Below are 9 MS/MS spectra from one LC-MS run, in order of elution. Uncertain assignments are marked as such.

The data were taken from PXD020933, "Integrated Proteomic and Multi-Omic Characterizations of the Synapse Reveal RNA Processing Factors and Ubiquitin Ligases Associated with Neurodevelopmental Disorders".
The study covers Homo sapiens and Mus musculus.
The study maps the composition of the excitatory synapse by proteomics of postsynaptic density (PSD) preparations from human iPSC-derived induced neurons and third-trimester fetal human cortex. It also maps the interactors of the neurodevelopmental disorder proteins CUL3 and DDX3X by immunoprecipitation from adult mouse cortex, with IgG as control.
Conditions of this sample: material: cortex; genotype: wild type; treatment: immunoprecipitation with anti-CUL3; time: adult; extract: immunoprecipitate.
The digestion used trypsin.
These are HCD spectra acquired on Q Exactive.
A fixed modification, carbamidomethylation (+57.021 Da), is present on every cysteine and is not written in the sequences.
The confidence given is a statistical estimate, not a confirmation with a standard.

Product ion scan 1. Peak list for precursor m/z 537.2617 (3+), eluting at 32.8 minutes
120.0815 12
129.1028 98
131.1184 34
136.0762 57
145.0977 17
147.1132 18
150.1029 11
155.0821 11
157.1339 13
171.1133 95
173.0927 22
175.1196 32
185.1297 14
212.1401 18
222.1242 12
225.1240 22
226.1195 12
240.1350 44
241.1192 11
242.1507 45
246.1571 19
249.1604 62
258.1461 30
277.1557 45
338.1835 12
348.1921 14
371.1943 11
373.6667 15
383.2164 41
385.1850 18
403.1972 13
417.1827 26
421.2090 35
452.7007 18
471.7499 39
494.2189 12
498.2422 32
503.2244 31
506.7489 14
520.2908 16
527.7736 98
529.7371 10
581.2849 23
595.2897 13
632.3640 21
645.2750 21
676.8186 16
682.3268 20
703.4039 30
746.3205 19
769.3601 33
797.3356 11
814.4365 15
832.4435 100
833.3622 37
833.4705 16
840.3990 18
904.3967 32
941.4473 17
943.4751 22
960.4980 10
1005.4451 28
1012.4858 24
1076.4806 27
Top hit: [Acetyl]-SKYLATASTM[Oxidation]DHAR [probable, 90%]
Formula: C67H108N20O24S
Monoisotopic mass: 1608.7566 Da
Interpreted peaks:
120.0815 12 ?
129.1028 98 ?
131.1184 34 ?
136.0762 57 imm(Y)
145.0977 17 ?
147.1132 18 ?
150.1029 11 ?
155.0821 11 ?
157.1339 13 ?
171.1133 95 ?
173.0927 22 ?
175.1196 32 y(1)
185.1297 14 ?
212.1401 18 ?
222.1242 12 ?
225.1240 22 ?
226.1195 12 ?
240.1350 44 b(2)-H2O
241.1192 11 b(2)-NH3
242.1507 45 ?
246.1571 19 y(2)
249.1604 62 ?
258.1461 30 b(2)
277.1557 45 ?
338.1835 12 ?
348.1921 14 internal-YLA
371.1943 11 ?
373.6667 15 y(6) 2+
383.2164 41 y(3)
385.1850 18 y(7)-CH4SO 2+
403.1972 13 b(3)-H2O
417.1827 26 y(7) 2+
421.2090 35 b(3)
452.7007 18 y(8) 2+
471.7499 39 ?
494.2189 12 y(9)-H2O 2+
498.2422 32 y(4)
503.2244 31 y(9) 2+
506.7489 14 ?
520.2908 16 ?
527.7736 98 ?
529.7371 10 y(10)-H2O 2+
581.2849 23 ?
595.2897 13 y(11) 2+
632.3640 21 ?
645.2750 21 y(5)
676.8186 16 y(12) 2+
682.3268 20 y(6)-CH4SO
703.4039 30 ?
746.3205 19 y(6)
769.3601 33 y(7)-CH4SO
797.3356 11 ?
814.4365 15 ?
832.4435 100 ?
833.3622 37 y(7)
833.4705 16 ?
840.3990 18 y(8)-CH4SO
904.3967 32 y(8)
941.4473 17 y(9)-CH4SO
943.4751 22 ?
960.4980 10 ?
1005.4451 28 y(9)
1012.4858 24 y(10)-CH4SO
1076.4806 27 y(10)

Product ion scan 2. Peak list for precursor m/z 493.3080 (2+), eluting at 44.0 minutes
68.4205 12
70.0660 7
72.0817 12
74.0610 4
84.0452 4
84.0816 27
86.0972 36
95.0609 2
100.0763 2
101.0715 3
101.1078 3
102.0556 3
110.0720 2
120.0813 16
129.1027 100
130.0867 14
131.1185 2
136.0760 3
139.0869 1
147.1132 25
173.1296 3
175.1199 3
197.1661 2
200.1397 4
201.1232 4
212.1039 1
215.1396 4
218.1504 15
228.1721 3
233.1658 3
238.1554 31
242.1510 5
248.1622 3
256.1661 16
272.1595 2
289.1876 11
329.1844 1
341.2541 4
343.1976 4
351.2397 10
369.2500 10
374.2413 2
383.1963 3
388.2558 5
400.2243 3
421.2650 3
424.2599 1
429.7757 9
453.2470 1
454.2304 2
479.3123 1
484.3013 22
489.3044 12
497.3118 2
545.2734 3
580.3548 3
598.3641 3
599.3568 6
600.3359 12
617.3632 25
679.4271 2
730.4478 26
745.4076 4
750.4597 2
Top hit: [Formyl]-VKIQTVAAK [probable, 90%]
Formula: C44H80N12O13
Monoisotopic mass: 984.5968 Da
Interpreted peaks:
68.4205 12 ?
70.0660 7 ?
72.0817 12 imm(V)
74.0610 4 imm(T)
84.0452 4 imm(Q-NH3)
84.0816 27 imm(K-NH3)
86.0972 36 imm(L/I)
95.0609 2 ?
100.0763 2 a(1)
101.0715 3 imm(Q)
101.1078 3 imm(K)
102.0556 3 ?
110.0720 2 ?
120.0813 16 ?
129.1027 100 y(1)-H2O
130.0867 14 y(1)-NH3
131.1185 2 ?
136.0760 3 ?
139.0869 1 ?
147.1132 25 y(1)
173.1296 3 ?
175.1199 3 ?
197.1661 2 ?
200.1397 4 y(2)-H2O
201.1232 4 y(2)-NH3
212.1039 1 ?
215.1396 4 ?
218.1504 15 y(2)
228.1721 3 a(2)
233.1658 3 ?
238.1554 31 b(2)-H2O
242.1510 5 internal-IQ
248.1622 3 ?
256.1661 16 b(2)
272.1595 2 y(3)-NH3
289.1876 11 y(3)
329.1844 1 internal-QTV
341.2541 4 a(3)
343.1976 4 internal-IQT
351.2397 10 b(3)-H2O
369.2500 10 b(3)
374.2413 2 ?
383.1963 3 ?
388.2558 5 y(4)
400.2243 3 ?
421.2650 3 y(8)-NH3 2+
424.2599 1 ?
429.7757 9 y(8) 2+
453.2470 1 ?
454.2304 2 ?
479.3123 1 ?
484.3013 22 prec-H2O 2+
489.3044 12 y(5)
497.3118 2 b(4)
545.2734 3 ?
580.3548 3 ?
598.3641 3 ?
599.3568 6 y(6)-H2O
600.3359 12 y(6)-NH3
617.3632 25 y(6)
679.4271 2 ?
730.4478 26 y(7)
745.4076 4 ?
750.4597 2 b(7)-H2O

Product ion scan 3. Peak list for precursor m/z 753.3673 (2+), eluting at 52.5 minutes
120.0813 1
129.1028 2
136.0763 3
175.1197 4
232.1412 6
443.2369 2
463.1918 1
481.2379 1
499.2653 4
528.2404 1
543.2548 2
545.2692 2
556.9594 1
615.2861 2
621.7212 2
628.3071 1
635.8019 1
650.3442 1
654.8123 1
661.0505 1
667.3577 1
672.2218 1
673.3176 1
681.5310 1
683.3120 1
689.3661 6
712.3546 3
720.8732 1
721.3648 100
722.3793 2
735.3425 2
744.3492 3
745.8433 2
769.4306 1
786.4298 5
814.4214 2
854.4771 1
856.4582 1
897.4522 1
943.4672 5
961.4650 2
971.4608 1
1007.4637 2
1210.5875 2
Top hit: [Formyl]-LSNRPAFM[Oxidation]PSEGR [likely, 70%]; LS[Formyl]NRPAFM[Oxidation]PSEGR [unlikely, 15%]
Localization is not certain.
Interpreted peaks (best match):
120.0813 1 imm(F)
129.1028 2 ?
136.0763 3 ?
175.1197 4 y(1)
232.1412 6 y(2)
443.2369 2 ?
463.1918 1 ?
481.2379 1 b(8) 2+
499.2653 4 b(4)
528.2404 1 y(5)-NH3
543.2548 2 ?
545.2692 2 y(5)
556.9594 1 ?
615.2861 2 ?
621.7212 2 ?
628.3071 1 y(6)-CH4SO
635.8019 1 ?
650.3442 1 ?
654.8123 1 ?
661.0505 1 ?
667.3577 1 b(6)
672.2218 1 ?
673.3176 1 ?
681.5310 1 ?
683.3120 1 ?
689.3661 6 ?
712.3546 3 ?
720.8732 1 ?
721.3648 100 prec-CH4SO 2+
722.3793 2 ?
735.3425 2 ?
744.3492 3 prec-H2O 2+
745.8433 2 ?
769.4306 1 ?
786.4298 5 a(7)
814.4214 2 b(7)
854.4771 1 ?
856.4582 1 ?
897.4522 1 ?
943.4672 5 y(9)-CH4SO
961.4650 2 b(8)
971.4608 1 ?
1007.4637 2 y(9)
1210.5875 2 b(11)-CH4SO

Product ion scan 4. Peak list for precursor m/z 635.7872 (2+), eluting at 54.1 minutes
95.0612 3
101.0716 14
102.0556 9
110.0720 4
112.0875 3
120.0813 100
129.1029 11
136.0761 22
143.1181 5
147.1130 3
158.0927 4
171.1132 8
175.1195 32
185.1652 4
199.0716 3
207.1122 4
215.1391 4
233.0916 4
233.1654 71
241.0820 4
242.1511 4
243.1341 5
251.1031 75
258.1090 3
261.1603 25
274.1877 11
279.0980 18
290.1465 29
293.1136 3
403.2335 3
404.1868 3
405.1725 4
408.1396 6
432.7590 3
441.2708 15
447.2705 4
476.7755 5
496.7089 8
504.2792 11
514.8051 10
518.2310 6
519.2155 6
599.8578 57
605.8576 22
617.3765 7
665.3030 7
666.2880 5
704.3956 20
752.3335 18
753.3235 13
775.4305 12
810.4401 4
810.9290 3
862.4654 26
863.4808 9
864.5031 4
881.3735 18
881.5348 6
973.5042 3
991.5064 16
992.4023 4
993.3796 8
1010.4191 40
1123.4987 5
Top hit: FLQ[Deamidated]ESFNNDR [confident, 98%]
Formula: C55H79N15O20
Monoisotopic mass: 1269.5626 Da
Interpreted peaks:
95.0612 3 ?
101.0716 14 ?
102.0556 9 imm(E)
110.0720 4 ?
112.0875 3 imm(R-NH3)
120.0813 100 imm(F)
129.1029 11 ?
136.0761 22 ?
143.1181 5 ?
147.1130 3 ?
158.0927 4 y(1)-NH3
171.1132 8 ?
175.1195 32 y(1)
185.1652 4 ?
199.0716 3 ?
207.1122 4 ?
215.1391 4 internal-LQ[Deamidated]-CO
233.0916 4 ?
233.1654 71 a(2)
241.0820 4 ?
242.1511 4 ?
243.1341 5 internal-LQ[Deamidated]
251.1031 75 ?
258.1090 3 ?
261.1603 25 b(2)
274.1877 11 ?
279.0980 18 ?
290.1465 29 y(2)
293.1136 3 ?
403.2335 3 ?
404.1868 3 y(3)
405.1725 4 ?
408.1396 6 ?
432.7590 3 ?
441.2708 15 ?
447.2705 4 ?
476.7755 5 ?
496.7089 8 y(8)-H2O 2+
504.2792 11 ?
514.8051 10 ?
518.2310 6 y(4)
519.2155 6 ?
599.8578 57 ?
605.8576 22 ?
617.3765 7 ?
665.3030 7 y(5)
666.2880 5 ?
704.3956 20 ?
752.3335 18 y(6)
753.3235 13 ?
775.4305 12 ?
810.4401 4 ?
810.9290 3 ?
862.4654 26 ?
863.4808 9 ?
864.5031 4 ?
881.3735 18 y(7)
881.5348 6 ?
973.5042 3 ?
991.5064 16 ?
992.4023 4 y(8)-H2O
993.3796 8 ?
1010.4191 40 y(8)
1123.4987 5 y(9)

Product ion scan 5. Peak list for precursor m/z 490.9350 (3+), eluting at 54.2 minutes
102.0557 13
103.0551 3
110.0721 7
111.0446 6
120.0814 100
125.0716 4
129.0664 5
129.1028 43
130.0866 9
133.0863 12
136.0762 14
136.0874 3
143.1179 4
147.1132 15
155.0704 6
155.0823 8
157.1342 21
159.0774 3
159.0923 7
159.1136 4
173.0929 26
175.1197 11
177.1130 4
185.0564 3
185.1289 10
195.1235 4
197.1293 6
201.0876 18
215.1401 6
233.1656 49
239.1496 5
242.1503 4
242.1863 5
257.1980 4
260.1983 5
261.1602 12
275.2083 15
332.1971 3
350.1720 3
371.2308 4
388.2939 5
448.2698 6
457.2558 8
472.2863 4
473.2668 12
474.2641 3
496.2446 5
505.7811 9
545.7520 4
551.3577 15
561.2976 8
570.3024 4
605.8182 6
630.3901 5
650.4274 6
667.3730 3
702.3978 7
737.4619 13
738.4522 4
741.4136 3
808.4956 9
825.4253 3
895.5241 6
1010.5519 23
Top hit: FLAEN[Deamidated]SASVYIKK [confident, 99%]
Formula: C68H107N15O21
Monoisotopic mass: 1469.7766 Da
Interpreted peaks:
102.0557 13 imm(E)
103.0551 3 ?
110.0721 7 ?
111.0446 6 ?
120.0814 100 imm(F)
125.0716 4 ?
129.0664 5 ?
129.1028 43 y(1)-H2O
130.0866 9 y(1)-NH3
133.0863 12 ?
136.0762 14 imm(Y)
136.0874 3 ?
143.1179 4 ?
147.1132 15 y(1)
155.0704 6 ?
155.0823 8 ?
157.1342 21 internal-LA-CO
159.0774 3 internal-SA
159.0923 7 ?
159.1136 4 ?
173.0929 26 internal-AE-CO
175.1197 11 ?
177.1130 4 ?
185.0564 3 ?
185.1289 10 internal-LA
195.1235 4 ?
197.1293 6 ?
201.0876 18 internal-AE
215.1401 6 ?
233.1656 49 a(2)
239.1496 5 ?
242.1503 4 ?
242.1863 5 internal-IK
257.1980 4 y(2)-H2O
260.1983 5 ?
261.1602 12 b(2)
275.2083 15 y(2)
332.1971 3 b(3)
350.1720 3 internal-SVY
371.2308 4 ?
388.2939 5 y(3)
448.2698 6 y(8) 2+
457.2558 8 ?
472.2863 4 ?
473.2668 12 ?
474.2641 3 ?
496.2446 5 ?
505.7811 9 y(9) 2+
545.7520 4 ?
551.3577 15 y(4)
561.2976 8 y(10)-H2O 2+
570.3024 4 y(10) 2+
605.8182 6 y(11) 2+
630.3901 5 ?
650.4274 6 y(5)
667.3730 3 ?
702.3978 7 ?
737.4619 13 y(6)
738.4522 4 ?
741.4136 3 ?
808.4956 9 y(7)
825.4253 3 ?
895.5241 6 y(8)
1010.5519 23 y(9)

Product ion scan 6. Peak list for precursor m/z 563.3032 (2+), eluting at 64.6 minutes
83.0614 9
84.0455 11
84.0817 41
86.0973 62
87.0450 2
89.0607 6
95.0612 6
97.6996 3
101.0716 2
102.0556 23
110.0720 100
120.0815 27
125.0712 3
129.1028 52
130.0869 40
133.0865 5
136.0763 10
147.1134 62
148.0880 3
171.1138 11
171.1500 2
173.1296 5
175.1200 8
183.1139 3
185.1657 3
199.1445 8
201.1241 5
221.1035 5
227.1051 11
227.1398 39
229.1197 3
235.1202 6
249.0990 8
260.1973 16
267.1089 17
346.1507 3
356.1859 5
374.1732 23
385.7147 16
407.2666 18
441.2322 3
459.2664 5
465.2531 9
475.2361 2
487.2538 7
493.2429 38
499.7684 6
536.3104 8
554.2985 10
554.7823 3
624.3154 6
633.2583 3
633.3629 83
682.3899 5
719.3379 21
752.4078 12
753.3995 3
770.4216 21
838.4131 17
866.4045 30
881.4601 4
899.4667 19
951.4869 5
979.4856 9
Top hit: [Formyl]-VVEHPEFLK [probable, 90%]
Formula: C53H80N12O15
Monoisotopic mass: 1124.5866 Da
Interpreted peaks:
83.0614 9 ?
84.0455 11 imm(E-H2O)
84.0817 41 imm(K-NH3)
86.0973 62 imm(L/I)
87.0450 2 ?
89.0607 6 ?
95.0612 6 ?
97.6996 3 ?
101.0716 2 ?
102.0556 23 imm(E)
110.0720 100 imm(H)
120.0815 27 imm(F)
125.0712 3 ?
129.1028 52 y(1)-H2O
130.0869 40 y(1)-NH3
133.0865 5 ?
136.0763 10 ?
147.1134 62 y(1)
148.0880 3 ?
171.1138 11 ?
171.1500 2 ?
173.1296 5 ?
175.1200 8 ?
183.1139 3 ?
185.1657 3 ?
199.1445 8 a(2)
201.1241 5 internal-VE-CO
221.1035 5 ?
227.1051 11 internal-PE
227.1398 39 b(2)
229.1197 3 internal-VE
235.1202 6 internal-HP
249.0990 8 internal-EH-H2O
260.1973 16 y(2)
267.1089 17 internal-EH
346.1507 3 ?
356.1859 5 b(3)
374.1732 23 internal-PEF
385.7147 16 y(6) 2+
407.2666 18 y(3)
441.2322 3 y(7)-H2O 2+
459.2664 5 ?
465.2531 9 ?
475.2361 2 b(4)-H2O
487.2538 7 internal-PEFL
493.2429 38 b(4)
499.7684 6 y(8) 2+
536.3104 8 y(4)
554.2985 10 prec-H2O 2+
554.7823 3 ?
624.3154 6 ?
633.2583 3 ?
633.3629 83 y(5)
682.3899 5 ?
719.3379 21 b(6)
752.4078 12 y(6)-H2O
753.3995 3 y(6)-NH3
770.4216 21 y(6)
838.4131 17 a(7)
866.4045 30 b(7)
881.4601 4 y(7)-H2O
899.4667 19 y(7)
951.4869 5 ?
979.4856 9 b(8)

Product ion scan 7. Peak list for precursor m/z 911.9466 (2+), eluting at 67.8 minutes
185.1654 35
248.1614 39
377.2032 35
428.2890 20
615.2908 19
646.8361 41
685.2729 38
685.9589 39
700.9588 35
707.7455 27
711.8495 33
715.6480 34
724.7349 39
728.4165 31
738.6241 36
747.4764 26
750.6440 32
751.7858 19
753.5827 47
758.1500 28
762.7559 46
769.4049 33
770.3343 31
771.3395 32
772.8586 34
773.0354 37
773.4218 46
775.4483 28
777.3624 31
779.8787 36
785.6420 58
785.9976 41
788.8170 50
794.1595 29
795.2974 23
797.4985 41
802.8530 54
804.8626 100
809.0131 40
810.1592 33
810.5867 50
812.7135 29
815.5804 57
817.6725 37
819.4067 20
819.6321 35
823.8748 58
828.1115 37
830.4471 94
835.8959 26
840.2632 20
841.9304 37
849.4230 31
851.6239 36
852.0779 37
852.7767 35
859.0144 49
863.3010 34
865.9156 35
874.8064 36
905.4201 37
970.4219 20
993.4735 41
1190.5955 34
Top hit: QFASQANM[Oxidation]VGPWIQ[Deamidated]TK [possible, 55%]
Interpreted peaks:
185.1654 35 ?
248.1614 39 y(2)
377.2032 35 y(3)
428.2890 20 ?
615.2908 19 b(6)-H2O
646.8361 41 ?
685.2729 38 ?
685.9589 39 ?
700.9588 35 ?
707.7455 27 ?
711.8495 33 ?
715.6480 34 ?
724.7349 39 ?
728.4165 31 ?
738.6241 36 ?
747.4764 26 ?
750.6440 32 ?
751.7858 19 ?
753.5827 47 ?
758.1500 28 ?
762.7559 46 ?
769.4049 33 ?
770.3343 31 ?
771.3395 32 ?
772.8586 34 ?
773.0354 37 ?
773.4218 46 y(6)
775.4483 28 ?
777.3624 31 ?
779.8787 36 ?
785.6420 58 ?
785.9976 41 ?
788.8170 50 ?
794.1595 29 ?
795.2974 23 ?
797.4985 41 ?
802.8530 54 ?
804.8626 100 ?
809.0131 40 ?
810.1592 33 ?
810.5867 50 ?
812.7135 29 ?
815.5804 57 ?
817.6725 37 ?
819.4067 20 ?
819.6321 35 ?
823.8748 58 ?
828.1115 37 ?
830.4471 94 y(7)
835.8959 26 ?
840.2632 20 ?
841.9304 37 ?
849.4230 31 ?
851.6239 36 ?
852.0779 37 ?
852.7767 35 ?
859.0144 49 ?
863.3010 34 ?
865.9156 35 ?
874.8064 36 ?
905.4201 37 ?
970.4219 20 ?
993.4735 41 ?
1190.5955 34 y(10)

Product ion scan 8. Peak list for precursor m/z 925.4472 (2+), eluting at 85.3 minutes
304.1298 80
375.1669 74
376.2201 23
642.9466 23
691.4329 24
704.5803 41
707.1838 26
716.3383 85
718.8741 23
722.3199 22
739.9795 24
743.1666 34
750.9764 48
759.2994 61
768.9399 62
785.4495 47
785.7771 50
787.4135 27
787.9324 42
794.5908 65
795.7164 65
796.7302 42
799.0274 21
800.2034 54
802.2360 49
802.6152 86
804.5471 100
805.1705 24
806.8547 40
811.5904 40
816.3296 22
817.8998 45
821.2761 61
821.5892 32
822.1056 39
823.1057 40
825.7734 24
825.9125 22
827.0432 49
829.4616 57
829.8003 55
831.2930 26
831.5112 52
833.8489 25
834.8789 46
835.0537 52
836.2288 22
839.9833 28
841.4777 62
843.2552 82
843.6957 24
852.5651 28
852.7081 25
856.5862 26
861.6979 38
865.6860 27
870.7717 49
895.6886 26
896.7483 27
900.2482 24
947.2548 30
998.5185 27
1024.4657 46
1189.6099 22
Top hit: [Formyl]-QFASQANM[Oxidation]VGPWIQTK [possible, 40%]
Interpreted peaks:
304.1298 80 b(2)
375.1669 74 b(3)
376.2201 23 y(3)
642.9466 23 ?
691.4329 24 ?
704.5803 41 ?
707.1838 26 ?
716.3383 85 ?
718.8741 23 ?
722.3199 22 ?
739.9795 24 ?
743.1666 34 ?
750.9764 48 ?
759.2994 61 ?
768.9399 62 ?
785.4495 47 ?
785.7771 50 ?
787.4135 27 ?
787.9324 42 ?
794.5908 65 ?
795.7164 65 ?
796.7302 42 ?
799.0274 21 ?
800.2034 54 ?
802.2360 49 ?
802.6152 86 ?
804.5471 100 ?
805.1705 24 ?
806.8547 40 ?
811.5904 40 ?
816.3296 22 ?
817.8998 45 ?
821.2761 61 ?
821.5892 32 ?
822.1056 39 ?
823.1057 40 ?
825.7734 24 ?
825.9125 22 ?
827.0432 49 ?
829.4616 57 y(7)
829.8003 55 ?
831.2930 26 ?
831.5112 52 ?
833.8489 25 ?
834.8789 46 ?
835.0537 52 ?
836.2288 22 ?
839.9833 28 ?
841.4777 62 ?
843.2552 82 ?
843.6957 24 ?
852.5651 28 ?
852.7081 25 ?
856.5862 26 ?
861.6979 38 ?
865.6860 27 ?
870.7717 49 ?
895.6886 26 ?
896.7483 27 ?
900.2482 24 ?
947.2548 30 ?
998.5185 27 ?
1024.4657 46 ?
1189.6099 22 y(10)

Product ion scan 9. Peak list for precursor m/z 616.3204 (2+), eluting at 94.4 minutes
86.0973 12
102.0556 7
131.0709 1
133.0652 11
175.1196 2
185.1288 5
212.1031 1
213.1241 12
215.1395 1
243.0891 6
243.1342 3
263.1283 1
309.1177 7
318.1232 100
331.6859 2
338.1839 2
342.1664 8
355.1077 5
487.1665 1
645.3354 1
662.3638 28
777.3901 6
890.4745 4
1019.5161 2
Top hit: [Formyl]-ALELDPNLYR [probable, 85%]
Formula: C55H86N14O18
Monoisotopic mass: 1230.6245 Da
Interpreted peaks:
86.0973 12 imm(L/I)
102.0556 7 imm(E)
131.0709 1 ?
133.0652 11 ?
175.1196 2 y(1)
185.1288 5 a(2)
212.1031 1 ?
213.1241 12 b(2)
215.1395 1 ?
243.0891 6 ?
243.1342 3 ?
263.1283 1 ?
309.1177 7 ?
318.1232 100 ?
331.6859 2 y(5) 2+
338.1839 2 y(2)
342.1664 8 b(3)
355.1077 5 ?
487.1665 1 ?
645.3354 1 y(5)-NH3
662.3638 28 y(5)
777.3901 6 y(6)
890.4745 4 y(7)
1019.5161 2 y(8)